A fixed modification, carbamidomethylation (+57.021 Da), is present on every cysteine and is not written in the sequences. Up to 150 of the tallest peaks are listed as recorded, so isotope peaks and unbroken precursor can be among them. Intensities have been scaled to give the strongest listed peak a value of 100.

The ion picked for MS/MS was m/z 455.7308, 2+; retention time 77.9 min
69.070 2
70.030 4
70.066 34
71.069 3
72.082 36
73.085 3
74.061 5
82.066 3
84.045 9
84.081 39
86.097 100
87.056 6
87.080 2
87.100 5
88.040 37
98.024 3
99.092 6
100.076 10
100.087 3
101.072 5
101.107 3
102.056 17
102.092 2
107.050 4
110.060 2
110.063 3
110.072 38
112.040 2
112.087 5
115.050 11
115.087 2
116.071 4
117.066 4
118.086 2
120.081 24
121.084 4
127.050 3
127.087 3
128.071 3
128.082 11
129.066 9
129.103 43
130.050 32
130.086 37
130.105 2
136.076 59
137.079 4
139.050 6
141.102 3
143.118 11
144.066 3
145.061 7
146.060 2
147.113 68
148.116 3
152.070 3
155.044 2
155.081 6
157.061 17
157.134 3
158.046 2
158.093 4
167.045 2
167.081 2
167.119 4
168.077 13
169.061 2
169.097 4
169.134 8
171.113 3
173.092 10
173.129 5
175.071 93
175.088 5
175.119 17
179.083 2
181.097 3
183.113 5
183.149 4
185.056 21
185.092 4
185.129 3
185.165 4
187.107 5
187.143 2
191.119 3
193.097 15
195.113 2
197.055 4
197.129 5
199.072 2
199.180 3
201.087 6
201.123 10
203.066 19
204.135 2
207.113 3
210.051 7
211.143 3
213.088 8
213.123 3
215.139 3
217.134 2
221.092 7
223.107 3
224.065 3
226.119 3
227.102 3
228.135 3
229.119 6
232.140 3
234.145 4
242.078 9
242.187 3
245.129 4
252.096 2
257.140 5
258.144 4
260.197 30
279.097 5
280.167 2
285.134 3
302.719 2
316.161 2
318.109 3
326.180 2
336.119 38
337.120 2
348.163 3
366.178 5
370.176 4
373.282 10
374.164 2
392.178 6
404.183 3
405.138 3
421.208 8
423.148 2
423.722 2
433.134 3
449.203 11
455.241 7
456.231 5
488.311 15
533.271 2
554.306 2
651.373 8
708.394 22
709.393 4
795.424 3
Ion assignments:
* 147.113 = y1 +K
* 260.197 = y2 +L
* 373.282 = y3 +L
* 488.311 = y4 +D
* 651.373 = y5 +Y
* 708.394 = y6 +G
* 795.424 = y7 +S
* 203.066 = b2 +DS
* 423.148 = b4 +GY
* 129.103 = y1-H2O
* 130.086 = y1-NH3
* 242.187 = y2-H2O
* 185.056 = b2-H2O
* 242.078 = b3-H2O
* 405.138 = b4-H2O
* 88.040 = a1
* 175.071 = a2
* 117.066 = SG-CO internal
* 127.050 = SG-H2O internal
* 145.061 = SG internal
* 193.097 = GY-CO internal
* 201.123 = DL-CO internal
* 221.092 = GY internal
* 229.119 = DL internal
* 279.097 = YD internal
* 336.119 = GYD internal
* 449.203 = GYDL internal
* 84.081 = Imm-K-NH3
* 86.097 = Imm-L/I
* 101.107 = Imm-K
* 136.076 = Imm-Y
* 87.100 = Imm-L/I isotope
* 130.105 = y1-H2O isotope
* 137.079 = Imm-Y isotope
* 148.116 = y1 isotope
* 337.120 = GYD internal isotope
* 709.393 = y6 isotope
Potential peptides:
  DSGYDLLK (0.99)
PTMs: none
Chemical formula: C40H63N9O15
Calculated monoisotopic mass: 909.4444 Da
Error: +2.9 ppm
Explained intensity: 54%
Bond coverage: 7 of 7
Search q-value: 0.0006
Species: Caenorhabditis elegans
Order not shown by the fragments: none

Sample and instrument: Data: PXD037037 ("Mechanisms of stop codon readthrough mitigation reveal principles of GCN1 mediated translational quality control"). The study covers Caenorhabditis elegans and Homo sapiens. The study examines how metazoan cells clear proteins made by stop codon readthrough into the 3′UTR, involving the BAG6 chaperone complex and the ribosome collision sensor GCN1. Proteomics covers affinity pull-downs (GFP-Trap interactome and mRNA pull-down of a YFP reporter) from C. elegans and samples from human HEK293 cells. enzyme=trypsin. MS/MS on Q Exactive HF, fragmentation by HCD.